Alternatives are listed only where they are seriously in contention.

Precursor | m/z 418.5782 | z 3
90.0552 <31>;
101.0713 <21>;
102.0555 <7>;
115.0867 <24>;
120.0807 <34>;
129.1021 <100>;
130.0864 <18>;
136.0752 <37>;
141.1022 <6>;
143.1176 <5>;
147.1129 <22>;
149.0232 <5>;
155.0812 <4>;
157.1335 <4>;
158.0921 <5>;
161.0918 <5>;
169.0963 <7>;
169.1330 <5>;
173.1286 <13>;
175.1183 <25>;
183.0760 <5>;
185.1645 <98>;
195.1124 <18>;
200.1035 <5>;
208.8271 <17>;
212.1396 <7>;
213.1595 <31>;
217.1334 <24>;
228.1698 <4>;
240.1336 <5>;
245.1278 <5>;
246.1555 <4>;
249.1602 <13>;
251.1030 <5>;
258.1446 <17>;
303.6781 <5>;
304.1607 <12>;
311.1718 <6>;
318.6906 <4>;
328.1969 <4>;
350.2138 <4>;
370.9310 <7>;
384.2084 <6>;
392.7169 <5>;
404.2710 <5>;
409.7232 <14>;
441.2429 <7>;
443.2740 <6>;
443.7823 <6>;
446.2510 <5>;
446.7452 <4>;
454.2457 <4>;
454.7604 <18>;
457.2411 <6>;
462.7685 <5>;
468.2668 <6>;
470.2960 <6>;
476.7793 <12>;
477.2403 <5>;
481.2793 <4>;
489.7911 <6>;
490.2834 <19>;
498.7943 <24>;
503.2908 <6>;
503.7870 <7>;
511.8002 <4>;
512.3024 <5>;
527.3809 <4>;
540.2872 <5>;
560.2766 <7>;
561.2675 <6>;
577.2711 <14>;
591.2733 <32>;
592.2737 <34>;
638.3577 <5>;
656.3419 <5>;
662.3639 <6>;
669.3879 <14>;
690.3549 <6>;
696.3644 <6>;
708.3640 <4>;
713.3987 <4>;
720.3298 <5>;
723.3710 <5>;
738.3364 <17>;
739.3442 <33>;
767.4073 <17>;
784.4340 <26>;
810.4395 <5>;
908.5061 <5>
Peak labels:
ion	m/z
y(1)	90.0552
y(2)	161.0918
y(3)	258.1446
y(5)	457.2411
y(7)	713.3987
y(8)	784.4340
y(8)++	392.7169
b(2)	213.1595
b(4)	470.2960
b(6)	669.3879
b(9)++	498.7943
y(3)-H2O	240.1336
y(7)-NH3	696.3644
y(8)-NH3	767.4073
y(8)-NH3++	384.2084
b(9)-H2O++	489.7911
b(9)-NH3++	490.2834
a(2)	185.1645
internal AQK	328.1969
imm(Q)	101.0713
imm(E)	102.0555
Hits:
1. LVKEAQKAQPAA	very high
Mods: none
Formula: C55H96N16O17
Monoisotopic mass: 1252.7139 Da
Explained intensity: 32%
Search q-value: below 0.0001
Source protein: Small ribosomal subunit protein bS16 (rpsP, A0A081VCE0)
Precursor neutral mass: 1252.713 Da
Order not shown by the fragments: L1-V2, K3-E4, A8-Q9

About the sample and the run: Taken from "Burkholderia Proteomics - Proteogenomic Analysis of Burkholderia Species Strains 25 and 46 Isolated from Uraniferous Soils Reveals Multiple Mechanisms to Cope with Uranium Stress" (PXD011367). The sample originates from Burkholderia sp. H5.7(2011). The sample: strain: SRS-46; genome: SAMN08567954; material: cells; treatment: uranyl nitrate; dose: 1000 µM uranium; time: 1 day; medium: 4 M medium with 0.04% yeast extract. Cleaved with trypsin. Instrument for these spectra: Q Exactive.